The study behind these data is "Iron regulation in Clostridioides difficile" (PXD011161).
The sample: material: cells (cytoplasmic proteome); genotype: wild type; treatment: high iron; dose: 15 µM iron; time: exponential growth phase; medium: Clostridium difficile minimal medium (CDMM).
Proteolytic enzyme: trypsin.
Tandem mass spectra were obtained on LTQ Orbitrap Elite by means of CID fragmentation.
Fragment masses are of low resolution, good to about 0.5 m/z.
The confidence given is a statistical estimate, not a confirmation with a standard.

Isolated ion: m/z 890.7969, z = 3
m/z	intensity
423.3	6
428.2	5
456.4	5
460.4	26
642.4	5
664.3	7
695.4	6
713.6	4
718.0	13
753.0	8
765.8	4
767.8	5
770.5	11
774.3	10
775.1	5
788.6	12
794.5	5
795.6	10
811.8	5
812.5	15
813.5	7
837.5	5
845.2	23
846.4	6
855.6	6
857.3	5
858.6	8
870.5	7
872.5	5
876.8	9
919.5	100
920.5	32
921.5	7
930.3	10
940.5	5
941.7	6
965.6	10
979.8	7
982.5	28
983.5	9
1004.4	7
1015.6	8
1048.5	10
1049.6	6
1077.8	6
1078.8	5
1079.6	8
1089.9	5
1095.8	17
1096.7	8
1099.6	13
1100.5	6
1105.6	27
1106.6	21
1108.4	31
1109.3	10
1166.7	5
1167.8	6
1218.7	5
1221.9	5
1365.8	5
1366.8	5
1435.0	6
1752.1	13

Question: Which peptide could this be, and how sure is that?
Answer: EVNIGEAVGIIAAQSIGEPGTQLTM(ox)R, near certain, 99%

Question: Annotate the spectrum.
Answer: y3 (423.3); y5 (664.3); y8 (919.5); y8^2 (460.4); y9 (1048.5); y10 (1105.6); y11 (1218.7); y14^2 (753.0); y15^2 (788.6); y16^2 (845.2); y18^2 (930.3); y19^2 (979.8); y21^2 (1079.6); y22^2 (1108.4); y24^2 (1221.9); b4 (456.4); b6 (642.4); b10 (982.5); b11 (1095.8); b12 (1166.7); b14 (1365.8); b18 (1752.1); b18^2 (876.8); b7-H2O (695.4); b8-H2O (794.5); b10-NH3 (965.6); b16-H2O^2 (774.3); a4 (428.2); y8 iso1 (920.5); b10 iso1 (983.5); y9 iso1 (1049.6); b11 iso1 (1096.7); y10 iso1 (1106.6); b14 iso1 (1366.8)

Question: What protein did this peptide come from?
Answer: DNA-directed RNA polymerase subunit beta' (rpoC, Q18CF3), residues 884 to 909.